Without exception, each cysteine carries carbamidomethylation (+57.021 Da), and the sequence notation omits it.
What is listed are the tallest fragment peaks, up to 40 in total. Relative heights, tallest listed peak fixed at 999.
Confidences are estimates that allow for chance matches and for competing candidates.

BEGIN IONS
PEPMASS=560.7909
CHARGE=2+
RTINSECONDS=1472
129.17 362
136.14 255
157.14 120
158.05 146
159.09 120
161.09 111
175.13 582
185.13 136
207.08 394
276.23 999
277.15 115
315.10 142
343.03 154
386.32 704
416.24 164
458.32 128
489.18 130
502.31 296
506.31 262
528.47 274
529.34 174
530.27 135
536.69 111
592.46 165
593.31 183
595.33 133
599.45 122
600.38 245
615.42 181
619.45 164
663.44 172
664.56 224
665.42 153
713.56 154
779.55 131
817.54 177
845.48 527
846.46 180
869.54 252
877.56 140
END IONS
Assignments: imm. Y at 136.14, y1-H2O at 157.14, y1 at 175.13, a2 at 207.08, y2 at 276.23, y6(2+) at 386.32, b4-NH3 at 489.18, y4 at 502.31, b4 at 506.31, y5 at 615.42, b5 at 619.45, b7 at 845.48, b7 isotope at 846.46, y7-NH3 at 869.54
Suggested sequence: AYDRIPETR
Certainty: 99%
Molecular formula: C48H77N15O16
Theoretical neutral mass: 1119.5673 Da
Mass error: -0.0 ppm
Intensity explained: 54%
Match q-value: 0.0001
Residues the ladder does not order: A1-D3, P6-E7

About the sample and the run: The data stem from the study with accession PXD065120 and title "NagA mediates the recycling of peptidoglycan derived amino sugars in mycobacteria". Sample organism: Mycolicibacterium smegmatis. Recorded for this sample: material: whole cells; medium: Middlebrook 7H9; time: mid-exponential phase (OD600 0.8); genotype: wild type. Proteins were digested with trypsin. MS/MS acquired on Orbitrap Fusion. The fragment scans are low resolution (about ±0.5 m/z).